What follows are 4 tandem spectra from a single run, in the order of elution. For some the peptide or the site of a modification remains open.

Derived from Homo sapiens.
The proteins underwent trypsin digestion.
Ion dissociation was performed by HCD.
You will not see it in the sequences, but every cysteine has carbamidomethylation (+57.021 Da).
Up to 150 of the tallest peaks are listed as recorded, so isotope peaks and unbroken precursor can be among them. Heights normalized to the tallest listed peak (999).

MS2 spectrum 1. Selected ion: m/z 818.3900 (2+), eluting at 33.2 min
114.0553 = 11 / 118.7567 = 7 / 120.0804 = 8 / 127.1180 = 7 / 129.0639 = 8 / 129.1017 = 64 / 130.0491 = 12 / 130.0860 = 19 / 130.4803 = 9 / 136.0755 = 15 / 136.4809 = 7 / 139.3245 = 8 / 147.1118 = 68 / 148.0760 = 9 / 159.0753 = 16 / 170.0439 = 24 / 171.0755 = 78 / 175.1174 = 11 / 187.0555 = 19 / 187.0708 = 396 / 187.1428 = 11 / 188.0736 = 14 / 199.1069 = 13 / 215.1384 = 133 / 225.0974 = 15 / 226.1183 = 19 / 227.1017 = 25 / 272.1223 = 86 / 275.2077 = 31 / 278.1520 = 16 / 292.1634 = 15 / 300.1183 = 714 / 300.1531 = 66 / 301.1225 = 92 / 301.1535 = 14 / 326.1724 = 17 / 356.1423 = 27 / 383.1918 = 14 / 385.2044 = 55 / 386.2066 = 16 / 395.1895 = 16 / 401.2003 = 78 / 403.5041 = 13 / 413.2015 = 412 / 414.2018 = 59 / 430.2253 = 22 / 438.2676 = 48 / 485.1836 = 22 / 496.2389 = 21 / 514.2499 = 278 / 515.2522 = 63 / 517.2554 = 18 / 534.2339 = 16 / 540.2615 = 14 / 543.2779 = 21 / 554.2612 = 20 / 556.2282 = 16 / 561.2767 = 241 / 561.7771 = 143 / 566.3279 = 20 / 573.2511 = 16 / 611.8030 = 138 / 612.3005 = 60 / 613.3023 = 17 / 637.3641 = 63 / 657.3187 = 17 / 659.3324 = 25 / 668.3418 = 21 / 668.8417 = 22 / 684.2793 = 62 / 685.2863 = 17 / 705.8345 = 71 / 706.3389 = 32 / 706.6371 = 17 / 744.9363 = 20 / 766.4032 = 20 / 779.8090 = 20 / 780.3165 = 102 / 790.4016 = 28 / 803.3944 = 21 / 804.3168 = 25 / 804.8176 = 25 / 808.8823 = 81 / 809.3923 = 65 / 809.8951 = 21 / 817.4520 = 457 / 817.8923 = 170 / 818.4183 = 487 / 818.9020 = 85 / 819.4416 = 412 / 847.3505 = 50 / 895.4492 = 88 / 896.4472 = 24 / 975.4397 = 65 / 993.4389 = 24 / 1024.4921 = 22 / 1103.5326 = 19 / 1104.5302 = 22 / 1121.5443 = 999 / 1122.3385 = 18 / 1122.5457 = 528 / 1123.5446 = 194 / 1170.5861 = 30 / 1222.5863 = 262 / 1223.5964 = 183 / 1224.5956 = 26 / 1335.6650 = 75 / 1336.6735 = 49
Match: [+43.0058]-AGELTPEEEAQYKK 0.90
Error: -8.1 ppm | Explained intensity: 42% | Precursor neutral mass: 1634.765 Da
Assignments:
| m/z | ion |
|---|---|
| 129.1017 | y1-H2O |
| 130.0860 | y1-NH3 |
| 136.0755 | imm. Y |
| 147.1118 | y1 |
| 275.2077 | y2 |
| 300.1531 | internal GEL |
| 301.1535 | internal GEL 13C |
| 356.1423 | internal PEE |
| 401.2003 | internal GELT |
| 438.2676 | y3 |
| 485.1836 | internal PEEE |
| 561.2767 | y9++ |
| 561.7771 | y9++ 13C |
| 566.3279 | y4 |
| 611.8030 | y10++ |
| 612.3005 | y10++ 13C |
| 637.3641 | y5 |
| 659.3324 | y11-H2O++ |
| 668.3418 | y11++ |
| 668.8417 | y11++ 13C |
| 684.2793 | internal PEEEAQ |
| 685.2863 | internal PEEEAQ 13C |
| 766.4032 | y6 |
| 895.4492 | y7 |
| 896.4472 | y7 13C |
| 1024.4921 | y8 |
| 1103.5326 | y9-H2O |
| 1104.5302 | y9-NH3 |
| 1121.5443 | y9 |
| 1122.5457 | y9 13C |
| 1123.5446 | y9 13C2 |
| 1222.5863 | y10 |
| 1223.5964 | y10 13C |
| 1224.5956 | y10 13C2 |
| 1335.6650 | y11 |
| 1336.6735 | y11 13C |

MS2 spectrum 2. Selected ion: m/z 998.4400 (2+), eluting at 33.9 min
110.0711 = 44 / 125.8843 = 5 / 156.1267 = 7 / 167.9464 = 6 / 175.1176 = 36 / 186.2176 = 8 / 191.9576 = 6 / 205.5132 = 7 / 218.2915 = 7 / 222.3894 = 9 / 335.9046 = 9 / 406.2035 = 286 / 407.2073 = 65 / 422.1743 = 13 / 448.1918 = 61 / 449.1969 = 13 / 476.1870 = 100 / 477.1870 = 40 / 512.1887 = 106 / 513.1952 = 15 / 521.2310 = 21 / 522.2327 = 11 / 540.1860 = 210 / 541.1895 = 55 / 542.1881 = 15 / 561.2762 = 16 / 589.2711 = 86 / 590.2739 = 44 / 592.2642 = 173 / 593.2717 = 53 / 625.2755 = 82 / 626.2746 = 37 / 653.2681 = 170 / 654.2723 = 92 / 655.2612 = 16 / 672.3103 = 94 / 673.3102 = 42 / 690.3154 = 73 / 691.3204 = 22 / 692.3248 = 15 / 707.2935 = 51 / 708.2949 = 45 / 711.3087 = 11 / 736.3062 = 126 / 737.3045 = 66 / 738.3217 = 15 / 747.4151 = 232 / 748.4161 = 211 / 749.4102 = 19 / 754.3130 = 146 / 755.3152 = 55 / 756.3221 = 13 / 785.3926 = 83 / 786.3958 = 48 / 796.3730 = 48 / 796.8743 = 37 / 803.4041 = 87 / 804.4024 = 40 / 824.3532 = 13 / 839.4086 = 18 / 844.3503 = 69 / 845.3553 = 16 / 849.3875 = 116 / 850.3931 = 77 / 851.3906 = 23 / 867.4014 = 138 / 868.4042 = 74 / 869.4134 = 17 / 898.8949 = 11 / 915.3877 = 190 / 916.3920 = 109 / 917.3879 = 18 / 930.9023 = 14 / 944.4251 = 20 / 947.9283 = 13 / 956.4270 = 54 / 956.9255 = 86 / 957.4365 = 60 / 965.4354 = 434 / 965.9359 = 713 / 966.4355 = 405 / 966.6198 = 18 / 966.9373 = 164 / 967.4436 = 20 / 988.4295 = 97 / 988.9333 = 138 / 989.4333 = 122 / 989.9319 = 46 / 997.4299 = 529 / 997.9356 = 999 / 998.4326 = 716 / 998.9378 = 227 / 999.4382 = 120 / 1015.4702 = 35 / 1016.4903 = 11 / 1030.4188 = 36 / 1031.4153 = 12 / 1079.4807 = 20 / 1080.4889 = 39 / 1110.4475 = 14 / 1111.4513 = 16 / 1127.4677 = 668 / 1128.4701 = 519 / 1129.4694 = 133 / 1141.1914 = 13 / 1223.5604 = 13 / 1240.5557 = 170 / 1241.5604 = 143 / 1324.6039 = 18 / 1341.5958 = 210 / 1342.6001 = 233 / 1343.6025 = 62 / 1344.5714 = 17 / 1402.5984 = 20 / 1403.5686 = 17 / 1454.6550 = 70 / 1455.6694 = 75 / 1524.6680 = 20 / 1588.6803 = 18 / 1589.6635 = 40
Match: QSGMHLTLPDAHDADSGSR as its M+1 isotope 0.75; or Q[+0.9840]SGMHLTLPDAHDADSGSR 0.10
Precursor neutral mass: 1994.865 Da (M+1 peak)
Assignments for the leading candidate:
| m/z | ion |
|---|---|
| 110.0711 | imm. H |
| 175.1176 | y1 |
| 406.2035 | y4 |
| 407.2073 | y4 13C |
| 521.2310 | y5 |
| 522.2327 | y5 13C |
| 592.2642 | y6 |
| 593.2717 | y6 13C |
| 707.2935 | y7 |
| 708.2949 | y7 13C |
| 738.3217 | b7-NH3 |
| 796.3730 | y15++ |
| 796.8743 | y15++ 13C |
| 844.3503 | y8 |
| 845.3553 | y8 13C |
| 915.3877 | y9 |
| 916.3920 | y9 13C |
| 917.3879 | y9 13C2 |
| 1030.4188 | y10 |
| 1031.4153 | y10 13C |
| 1110.4475 | y11-NH3 |
| 1111.4513 | y11-NH3 13C |
| 1127.4677 | y11 |
| 1128.4701 | y11 13C |
| 1129.4694 | y11 13C2 |
| 1240.5557 | y12 |
| 1241.5604 | y12 13C |
| 1341.5958 | y13 |
| 1342.6001 | y13 13C |
| 1343.6025 | y13 13C2 |

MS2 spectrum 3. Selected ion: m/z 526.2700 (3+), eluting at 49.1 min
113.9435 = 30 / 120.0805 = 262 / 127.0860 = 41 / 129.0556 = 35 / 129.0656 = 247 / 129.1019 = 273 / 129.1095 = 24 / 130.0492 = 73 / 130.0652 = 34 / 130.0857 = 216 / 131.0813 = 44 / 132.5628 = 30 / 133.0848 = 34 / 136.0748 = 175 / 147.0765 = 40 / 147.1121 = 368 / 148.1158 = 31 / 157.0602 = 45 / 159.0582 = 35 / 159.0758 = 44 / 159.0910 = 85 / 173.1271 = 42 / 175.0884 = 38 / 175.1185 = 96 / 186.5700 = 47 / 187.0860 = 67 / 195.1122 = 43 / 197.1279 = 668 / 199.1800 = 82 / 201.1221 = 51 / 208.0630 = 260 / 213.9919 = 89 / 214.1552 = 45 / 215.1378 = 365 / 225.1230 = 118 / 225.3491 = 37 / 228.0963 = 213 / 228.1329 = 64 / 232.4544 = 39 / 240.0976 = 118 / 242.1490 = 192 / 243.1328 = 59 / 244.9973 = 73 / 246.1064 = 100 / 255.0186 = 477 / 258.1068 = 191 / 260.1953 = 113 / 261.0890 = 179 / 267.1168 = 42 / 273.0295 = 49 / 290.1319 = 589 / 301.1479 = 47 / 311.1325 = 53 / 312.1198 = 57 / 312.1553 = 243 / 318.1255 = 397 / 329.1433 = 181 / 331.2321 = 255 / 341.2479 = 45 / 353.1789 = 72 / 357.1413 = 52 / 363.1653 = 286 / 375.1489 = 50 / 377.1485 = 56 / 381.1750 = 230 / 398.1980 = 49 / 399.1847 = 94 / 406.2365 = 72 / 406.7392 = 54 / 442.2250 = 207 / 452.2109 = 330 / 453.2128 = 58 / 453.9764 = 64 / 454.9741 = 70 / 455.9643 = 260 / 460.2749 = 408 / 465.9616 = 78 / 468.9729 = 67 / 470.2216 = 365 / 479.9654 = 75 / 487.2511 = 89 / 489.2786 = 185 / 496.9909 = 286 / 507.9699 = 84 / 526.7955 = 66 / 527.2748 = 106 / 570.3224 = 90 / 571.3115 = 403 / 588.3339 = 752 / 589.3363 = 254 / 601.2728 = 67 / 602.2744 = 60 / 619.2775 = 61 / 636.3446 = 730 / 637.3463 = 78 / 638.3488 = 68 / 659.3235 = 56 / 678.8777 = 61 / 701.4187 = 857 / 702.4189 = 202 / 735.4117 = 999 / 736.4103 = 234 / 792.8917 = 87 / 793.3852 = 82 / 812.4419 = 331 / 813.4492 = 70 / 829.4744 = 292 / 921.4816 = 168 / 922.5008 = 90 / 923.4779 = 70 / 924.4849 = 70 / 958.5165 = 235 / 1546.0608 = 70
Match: QISSAMEQLQEALK as its M+1 isotope 0.65; or Q[+0.9840]ISSAMEQLQEALK 0.20
Precursor neutral mass: 1575.788 Da (M+1 peak)
Assignments for the leading candidate:
| m/z | ion |
|---|---|
| 129.1019 | y1-H2O |
| 130.0857 | y1-NH3 |
| 147.1121 | y1 |
| 148.1158 | y1 13C |
| 214.1552 | a2 |
| 225.1230 | b2-NH3 |
| 228.0963 | internal SSA-H2O |
| 242.1490 | b2 |
| 246.1064 | internal SSA |
| 260.1953 | y2 |
| 311.1325 | internal QEA-H2O |
| 312.1553 | b3-NH3 |
| 329.1433 | internal QEA |
| 331.2321 | y3 |
| 377.1485 | internal SSAM |
| 398.1980 | b4-H2O |
| 399.1847 | b4-NH3 |
| 406.2365 | y7-H2O++ |
| 406.7392 | y7-H2O++ 13C |
| 442.2250 | internal LQEA |
| 460.2749 | y4 |
| 470.2216 | b5-NH3 |
| 487.2511 | b5 |
| 570.3224 | y5-H2O |
| 571.3115 | y5-NH3 |
| 588.3339 | y5 |
| 589.3363 | y5 13C |
| 659.3235 | y12-NH3++ |
| 701.4187 | y6 |
| 702.4189 | y6 13C |
| 812.4419 | y7-NH3 |
| 813.4492 | y7-NH3 13C |
| 829.4744 | y7 |
| 958.5165 | y8 |

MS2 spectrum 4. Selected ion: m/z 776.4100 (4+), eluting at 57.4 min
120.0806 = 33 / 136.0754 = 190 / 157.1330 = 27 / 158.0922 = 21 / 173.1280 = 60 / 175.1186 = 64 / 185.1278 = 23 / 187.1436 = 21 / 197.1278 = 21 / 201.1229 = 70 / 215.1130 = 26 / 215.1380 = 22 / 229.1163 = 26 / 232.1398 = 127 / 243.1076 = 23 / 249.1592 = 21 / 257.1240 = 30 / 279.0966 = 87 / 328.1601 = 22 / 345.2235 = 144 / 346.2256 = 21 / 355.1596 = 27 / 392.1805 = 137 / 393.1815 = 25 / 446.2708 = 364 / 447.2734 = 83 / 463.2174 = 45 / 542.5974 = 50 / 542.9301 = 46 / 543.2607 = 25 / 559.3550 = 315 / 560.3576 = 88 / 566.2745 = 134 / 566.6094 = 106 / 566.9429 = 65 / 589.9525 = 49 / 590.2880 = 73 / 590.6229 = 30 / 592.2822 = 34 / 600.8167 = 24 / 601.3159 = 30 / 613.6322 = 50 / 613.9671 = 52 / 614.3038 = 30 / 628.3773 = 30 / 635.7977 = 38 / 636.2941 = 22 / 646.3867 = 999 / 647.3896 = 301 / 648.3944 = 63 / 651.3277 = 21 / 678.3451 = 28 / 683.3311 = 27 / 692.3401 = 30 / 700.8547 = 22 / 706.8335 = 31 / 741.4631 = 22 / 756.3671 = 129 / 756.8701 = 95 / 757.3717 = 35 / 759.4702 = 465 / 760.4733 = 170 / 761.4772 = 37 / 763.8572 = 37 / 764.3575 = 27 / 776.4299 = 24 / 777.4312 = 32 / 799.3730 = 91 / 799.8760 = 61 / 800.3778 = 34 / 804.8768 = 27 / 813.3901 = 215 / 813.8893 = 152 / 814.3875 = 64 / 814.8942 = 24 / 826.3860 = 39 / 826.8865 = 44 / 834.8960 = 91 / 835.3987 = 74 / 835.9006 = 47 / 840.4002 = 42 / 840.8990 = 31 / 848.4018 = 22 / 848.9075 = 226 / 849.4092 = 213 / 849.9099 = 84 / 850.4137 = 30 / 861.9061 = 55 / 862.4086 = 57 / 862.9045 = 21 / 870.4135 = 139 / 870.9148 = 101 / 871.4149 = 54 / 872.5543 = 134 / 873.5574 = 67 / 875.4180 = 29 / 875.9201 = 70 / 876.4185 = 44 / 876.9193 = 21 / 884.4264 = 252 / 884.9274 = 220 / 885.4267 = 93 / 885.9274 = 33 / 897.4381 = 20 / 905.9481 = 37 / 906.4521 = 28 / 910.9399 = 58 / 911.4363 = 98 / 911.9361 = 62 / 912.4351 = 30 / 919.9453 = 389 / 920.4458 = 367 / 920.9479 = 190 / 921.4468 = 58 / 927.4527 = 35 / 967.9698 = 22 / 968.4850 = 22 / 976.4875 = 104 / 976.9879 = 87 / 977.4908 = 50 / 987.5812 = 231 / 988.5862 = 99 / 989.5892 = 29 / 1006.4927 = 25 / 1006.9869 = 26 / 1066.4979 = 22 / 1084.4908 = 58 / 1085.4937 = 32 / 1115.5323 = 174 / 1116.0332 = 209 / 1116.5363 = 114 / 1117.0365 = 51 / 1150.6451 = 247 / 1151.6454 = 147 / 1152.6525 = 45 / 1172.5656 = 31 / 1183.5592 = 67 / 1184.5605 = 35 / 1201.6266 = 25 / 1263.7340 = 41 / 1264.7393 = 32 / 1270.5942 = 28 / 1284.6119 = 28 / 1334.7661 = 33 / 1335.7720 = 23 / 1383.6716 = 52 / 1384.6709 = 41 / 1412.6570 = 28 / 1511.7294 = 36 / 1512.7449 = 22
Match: VPEQEEDRTVSLQNAAAIYDLLSITLGR as its M+1 isotope 0.90
Explained intensity: 81% | Precursor neutral mass: 3101.611 Da (M+1 peak)
Assignments:
| m/z | ion |
|---|---|
| 136.0754 | imm. Y |
| 157.1330 | internal AI-CO |
| 158.0922 | y1-NH3 |
| 173.1280 | internal TV-CO |
| 175.1186 | y1 |
| 185.1278 | internal AI |
| 187.1436 | internal IT-CO |
| 197.1278 | b2 |
| 201.1229 | internal TV |
| 215.1130 | y2-NH3 |
| 215.1380 | internal IT |
| 229.1163 | internal DL |
| 232.1398 | y2 |
| 243.1076 | internal QN |
| 257.1240 | internal NAA |
| 279.0966 | internal YD |
| 328.1601 | internal NAAA |
| 345.2235 | y3 |
| 346.2256 | y3 13C |
| 355.1596 | internal PEQ |
| 392.1805 | internal IYD |
| 393.1815 | internal IYD 13C |
| 446.2708 | y4 |
| 447.2734 | y4 13C |
| 463.2174 | internal AIYD |
| 559.3550 | y5 |
| 560.3576 | y5 13C |
| 592.2822 | b10++ |
| 628.3773 | y6-H2O |
| 635.7977 | b11++ |
| 636.2941 | b11++ 13C |
| 646.3867 | y6 |
| 647.3896 | y6 13C |
| 648.3944 | y6 13C2 |
| 683.3311 | b12-H2O++ |
| 692.3401 | b12++ |
| 741.4631 | y7-H2O |
| 756.3671 | b13++ |
| 756.8701 | b13++ 13C |
| 757.3717 | b13++ 13C2 |
| 759.4702 | y7 |
| 760.4733 | y7 13C |
| 761.4772 | y7 13C2 |
| 804.8768 | b14-NH3++ |
| 813.3901 | b14++ |
| 813.8893 | b14++ 13C |
| 814.3875 | b14++ 13C2 |
| 814.8942 | b14++ 13C3 |
| 840.4002 | b15-NH3++ |
| 840.8990 | b15-NH3++ 13C |
| 848.9075 | b15++ |
| 849.4092 | b15++ 13C |
| 849.9099 | b15++ 13C2 |
| 850.4137 | b15++ 13C3 |
| 872.5543 | y8 |
| 873.5574 | y8 13C |
| 875.4180 | b16-H2O++ |
| 875.9201 | b16-NH3++ |
| 876.4185 | b16-NH3++ 13C |
| 876.9193 | b16-NH3++ 13C2 |
| 884.4264 | b16++ |
| 884.9274 | b16++ 13C |
| 885.4267 | b16++ 13C2 |
| 885.9274 | b16++ 13C3 |
| 910.9399 | b17-H2O++ |
| 911.4363 | b17-NH3++ |
| 911.9361 | b17-NH3++ 13C |
| 912.4351 | b17-NH3++ 13C2 |
| 919.9453 | b17++ |
| 920.4458 | b17++ 13C |
| 920.9479 | b17++ 13C2 |
| 921.4468 | b17++ 13C3 |
| 967.9698 | b18-NH3++ |
| 976.4875 | b18++ |
| 976.9879 | b18++ 13C |
| 977.4908 | b18++ 13C2 |
| 987.5812 | y9 |
| 988.5862 | y9 13C |
| 989.5892 | y9 13C2 |
| 1084.4908 | b9 |
| 1085.4937 | b9 13C |
| 1115.5323 | b20++ |
| 1116.0332 | b20++ 13C |
| 1116.5363 | b20++ 13C2 |
| 1117.0365 | b20++ 13C3 |
| 1150.6451 | y10 |
| 1151.6454 | y10 13C |
| 1152.6525 | y10 13C2 |
| 1183.5592 | b10 |
| 1184.5605 | b10 13C |
| 1263.7340 | y11 |
| 1264.7393 | y11 13C |
| 1270.5942 | b11 |
| 1334.7661 | y12 |
| 1335.7720 | y12 13C |
| 1383.6716 | b12 |
| 1384.6709 | b12 13C |
| 1511.7294 | b13 |
| 1512.7449 | b13 13C |